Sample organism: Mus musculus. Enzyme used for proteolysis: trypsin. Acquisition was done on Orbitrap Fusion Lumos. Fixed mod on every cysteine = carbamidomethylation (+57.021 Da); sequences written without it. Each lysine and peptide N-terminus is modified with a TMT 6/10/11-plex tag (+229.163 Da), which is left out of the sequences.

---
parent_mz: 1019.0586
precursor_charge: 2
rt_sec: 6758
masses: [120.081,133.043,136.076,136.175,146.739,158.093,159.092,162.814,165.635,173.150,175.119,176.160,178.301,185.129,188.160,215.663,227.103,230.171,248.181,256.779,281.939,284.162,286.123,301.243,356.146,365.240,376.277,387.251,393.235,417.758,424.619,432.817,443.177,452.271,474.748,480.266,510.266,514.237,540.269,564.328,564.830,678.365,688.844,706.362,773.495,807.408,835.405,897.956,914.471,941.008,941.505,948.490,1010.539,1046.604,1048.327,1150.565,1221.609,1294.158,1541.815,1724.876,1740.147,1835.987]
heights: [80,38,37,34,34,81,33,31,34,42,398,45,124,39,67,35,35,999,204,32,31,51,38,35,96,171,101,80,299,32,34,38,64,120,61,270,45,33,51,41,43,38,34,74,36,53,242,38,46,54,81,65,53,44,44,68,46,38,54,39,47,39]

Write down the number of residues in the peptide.
16 residues.

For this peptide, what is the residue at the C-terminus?
It is arginine (R).

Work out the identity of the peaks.
175.12 y1; 393.24 b1; 480.27 b2; 706.36 b4; 835.41 b5; 948.49 b6; 1150.57 b8; 1221.61 b9; 158.09 y1-NH3; 365.24 a1; 452.27 a2; 678.37 a4; 807.41 a5; 1010.54 precursor-NH3++; 356.15 internal-PEE; 443.18 internal-SPEE; 540.27 internal-PEEIA; 136.08 Y immonium; 230.17 tag ion

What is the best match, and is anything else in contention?
1. YSPEEIAMATVTALRR (99%)